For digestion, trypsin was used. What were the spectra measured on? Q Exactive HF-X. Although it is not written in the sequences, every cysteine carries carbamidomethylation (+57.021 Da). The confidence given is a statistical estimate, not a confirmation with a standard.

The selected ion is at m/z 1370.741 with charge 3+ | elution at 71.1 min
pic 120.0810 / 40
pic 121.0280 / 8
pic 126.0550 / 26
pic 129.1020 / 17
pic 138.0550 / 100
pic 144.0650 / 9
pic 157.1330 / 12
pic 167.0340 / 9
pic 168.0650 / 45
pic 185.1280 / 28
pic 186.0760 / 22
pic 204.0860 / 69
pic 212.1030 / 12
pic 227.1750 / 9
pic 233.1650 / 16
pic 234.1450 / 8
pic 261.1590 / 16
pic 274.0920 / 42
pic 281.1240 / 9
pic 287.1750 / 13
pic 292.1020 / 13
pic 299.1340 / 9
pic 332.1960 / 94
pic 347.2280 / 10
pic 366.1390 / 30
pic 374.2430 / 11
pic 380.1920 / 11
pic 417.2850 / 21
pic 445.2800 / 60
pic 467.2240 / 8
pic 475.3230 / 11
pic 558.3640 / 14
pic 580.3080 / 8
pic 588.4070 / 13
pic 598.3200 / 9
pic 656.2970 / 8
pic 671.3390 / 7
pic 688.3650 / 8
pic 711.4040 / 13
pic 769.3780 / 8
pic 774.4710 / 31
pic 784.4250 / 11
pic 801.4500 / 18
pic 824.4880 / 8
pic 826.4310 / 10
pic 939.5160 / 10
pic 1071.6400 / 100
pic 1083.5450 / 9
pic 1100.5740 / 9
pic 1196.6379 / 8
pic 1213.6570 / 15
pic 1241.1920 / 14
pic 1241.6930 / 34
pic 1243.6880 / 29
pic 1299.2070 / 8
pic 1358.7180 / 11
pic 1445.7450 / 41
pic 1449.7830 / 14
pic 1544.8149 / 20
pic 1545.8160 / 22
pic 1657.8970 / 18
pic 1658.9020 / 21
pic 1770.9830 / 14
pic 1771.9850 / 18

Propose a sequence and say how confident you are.
AIFILNEANNLGMLDPNSVSLIILVSDGDPTVGELKLSK (confident)

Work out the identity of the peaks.
| m/z | ion |
|---|---|
| 1071.64 | y10 |
| 332.20 | b3 |
| 445.28 | b4 |
| 1445.75 | y14 |
| 120.08 | F immonium |
| 1241.69 | y24(2+) iso1 |
| 774.47 | y7 |
| 1243.69 | y12 |
| 185.13 | b2 |
| 1545.82 | y15 iso1 |
| 1658.90 | y16 iso1 |
| 417.29 | a4 |
| 1544.81 | y15 |
| 801.45 | b7 |
| 1771.99 | y17 iso1 |
| 1657.90 | y16 |
| 129.10 | y1-18 |
| 261.16 | int IF |
| 233.17 | int IF-28 |
| 1213.66 | b11 |
| 1241.19 | y24(2+) |
| 1770.98 | y17 |
| 558.36 | b5 |
| 588.41 | y5 |
| 157.13 | a2 |
| 212.10 | int PN |
| 1358.72 | y13 |
| 784.43 | b7-17 |
| 475.32 | y4 |
| 374.24 | int IFI |
| 347.23 | y3 |
| 227.18 | int IL |
| 281.12 | int PNS-18 |
| 299.13 | int PNS |
| 1083.55 | b10-17 |
| 1100.57 | b10 |
| 598.32 | int PNSVSL |
| 234.15 | y2 |
| 1196.64 | b11-17 |